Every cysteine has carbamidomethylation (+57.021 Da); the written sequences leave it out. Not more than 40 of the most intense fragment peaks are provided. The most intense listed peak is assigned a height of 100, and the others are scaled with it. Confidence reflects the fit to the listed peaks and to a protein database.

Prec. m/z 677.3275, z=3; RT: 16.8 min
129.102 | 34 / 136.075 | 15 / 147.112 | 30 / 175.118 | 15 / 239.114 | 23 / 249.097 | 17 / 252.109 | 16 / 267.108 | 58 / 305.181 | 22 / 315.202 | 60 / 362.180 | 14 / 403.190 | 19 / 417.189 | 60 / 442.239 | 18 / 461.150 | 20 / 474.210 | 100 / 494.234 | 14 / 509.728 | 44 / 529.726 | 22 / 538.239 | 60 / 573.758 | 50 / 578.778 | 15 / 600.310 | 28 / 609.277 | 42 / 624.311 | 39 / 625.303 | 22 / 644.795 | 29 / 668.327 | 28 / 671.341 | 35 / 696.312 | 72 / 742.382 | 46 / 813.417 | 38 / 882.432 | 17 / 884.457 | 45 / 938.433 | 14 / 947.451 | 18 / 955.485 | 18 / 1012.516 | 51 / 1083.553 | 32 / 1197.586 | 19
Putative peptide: HELNMAHNAGAAAAAGTHSAK
Confidence in the match: 99%
Runners-up: n/a
Calculated monoisotopic mass: 2028.9548 Da | Explained intensity: 81% | Cleavages seen: 15 of 20 | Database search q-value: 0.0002 | Source protein: AT-rich interactive domain-containing protein 1B (ARID1B, Q8NFD5) | Location: 80-100 | Order not fixed by the main ion series: H1-E2, L3-N4, M5-A6, G16-T17, S19-A20
Peak annotations:
129.102 | 34 y1-H2O / 136.075 | 15 n/a / 147.112 | 30 y1 / 175.118 | 15 n/a / 239.114 | 23 a2 / 249.097 | 17 b2-H2O / 252.109 | 16 int HN / 267.108 | 58 b2 / 305.181 | 22 y3 / 315.202 | 60 n/a / 362.180 | 14 b3-H2O / 403.190 | 19 n/a / 417.189 | 60 b7++ / 442.239 | 18 y4 / 461.150 | 20 n/a / 474.210 | 100 b8++ / 494.234 | 14 b4 / 509.728 | 44 b9++ / 529.726 | 22 b10-NH3++ / 538.239 | 60 b10++ / 573.758 | 50 b11++ / 578.778 | 15 n/a / 600.310 | 28 y6 / 609.277 | 42 b12++ / 624.311 | 39 n/a / 625.303 | 22 n/a / 644.795 | 29 b13++ / 668.327 | 28 n/a / 671.341 | 35 y7 / 696.312 | 72 b6 / 742.382 | 46 y8 / 813.417 | 38 y9 / 882.432 | 17 y19++ / 884.457 | 45 y10 / 938.433 | 14 y20-NH3++ / 947.451 | 18 n/a / 955.485 | 18 y11 / 1012.516 | 51 y12 / 1083.553 | 32 y13 / 1197.586 | 19 y14

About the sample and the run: The sample analysed here came from Homo sapiens. Recorded for this sample: strain: Flp-In 293 T-REx; material: cells; genotype: BirA*-GR3KR SUMOylation-deficient glucocorticoid receptor (K277,293,703R), tetracycline-inducible; treatment: dexamethasone; time: 6 h; extract: Strep-Tactin biotin pull-down. Proteins were proteolysed with trypsin. Instrument and fragmentation method: LTQ Orbitrap Elite, HCD.